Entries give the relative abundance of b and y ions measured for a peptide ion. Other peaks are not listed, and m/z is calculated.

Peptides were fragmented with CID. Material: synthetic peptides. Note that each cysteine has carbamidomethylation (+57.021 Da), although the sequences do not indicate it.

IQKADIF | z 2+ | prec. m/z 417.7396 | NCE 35
166.09	57	y1
242.15	35	b2
279.17	21	y2
335.20	24	b6 2+
361.20	100	y6 2+
370.24	2	b3
394.20	2	y3
441.28	2	b4
465.23	3	y4
556.31	15	b5
593.33	96	y5
669.39	86	b6
721.39	33	y6

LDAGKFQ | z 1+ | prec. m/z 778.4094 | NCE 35
229.12	1	b2
294.14	5	y2
300.16	2	b3
357.18	7	b4
422.24	7	y3
479.26	6	y4
485.27	26	b5
550.30	89	y5
632.34	100	b6
665.33	2	y6

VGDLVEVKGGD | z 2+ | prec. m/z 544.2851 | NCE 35
157.10	1	b2
248.09	3	y3
272.12	22	b3
352.18	2	y7 2+
376.18	27	y4
385.21	29	b4
408.73	3	y8 2+
420.74	3	b8 2+
449.26	2	b9 2+
466.24	14	y9 2+
475.25	32	y5
477.77	37	b10 2+
484.28	58	b5
494.75	13	y10 2+
604.29	100	y6
613.32	19	b6
703.36	76	y7
712.39	17	b7
816.45	13	y8
840.48	8	b8
897.50	2	b9
931.47	8	y9
954.53	9	b10
988.49	8	y10

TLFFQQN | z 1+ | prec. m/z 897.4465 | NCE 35
261.12	5	y2
362.21	15	b3
389.18	17	y3
509.28	17	b4
536.25	40	y4
637.33	88	b5
683.31	65	y5
765.39	100	b6

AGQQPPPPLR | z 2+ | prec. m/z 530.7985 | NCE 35
257.12	17	b3
290.18	2	y5 2+
338.71	3	y6 2+
385.18	42	b4
402.74	3	y7 2+
466.77	4	y8 2+
482.24	9	b5
579.29	13	b6
676.34	100	b7
804.47	5	y7
886.48	2	b9

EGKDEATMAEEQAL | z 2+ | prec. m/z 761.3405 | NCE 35
315.17	3	b3
331.20	9	y3
430.19	6	b4
460.24	13	y4
531.72	7	b10 2+
559.24	12	b5
589.28	33	y5
596.25	16	b11 2+
630.27	52	b6
660.32	97	y6
668.31	9	y12 2+
695.79	100	b13 2+
696.82	42	y13 2+
731.32	36	b7
791.36	37	y7
862.36	43	b8
892.41	37	y8
933.40	40	b9
963.45	12	y9
1062.44	31	b10
1092.49	4	y10
1191.48	18	b11
1207.51	3	y11
1319.54	9	b12
1392.63	4	y13

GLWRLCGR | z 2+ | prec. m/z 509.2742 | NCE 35
171.11	10	b2
175.12	29	y1
232.14	24	y2
253.13	3	y4 2+
257.15	2	b4 2+
313.69	2	b5 2+
331.18	29	y5 2+
357.19	12	b3
392.17	83	y3
393.71	17	b6 2+
422.22	3	b7 2+
424.22	46	y6 2+
480.76	73	y7 2+
505.26	100	y4
513.29	20	b4
626.38	29	b5
661.36	8	y5
786.41	47	b6
843.43	59	b7
847.44	3	y6

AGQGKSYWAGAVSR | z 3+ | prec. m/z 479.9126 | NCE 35
175.12	2	y1
245.14	4	y5 2+
257.12	3	b3
262.15	10	y2
280.66	14	y6 2+
314.15	2	b4
361.22	26	y3
373.70	10	y7 2+
432.26	17	y4
439.71	33	b8 2+
442.24	10	b5
455.23	2	y8 2+
489.28	100	y5
503.74	12	b10 2+
529.27	1	b6
539.26	31	b11 2+
560.32	24	y6
562.80	2	y10 2+
588.79	18	b12 2+
591.31	12	y11 2+
632.31	6	b13 2+
655.34	6	y12 2+
683.85	2	y13 2+
692.34	7	b7
746.39	2	y7
878.42	10	b8
949.45	3	b9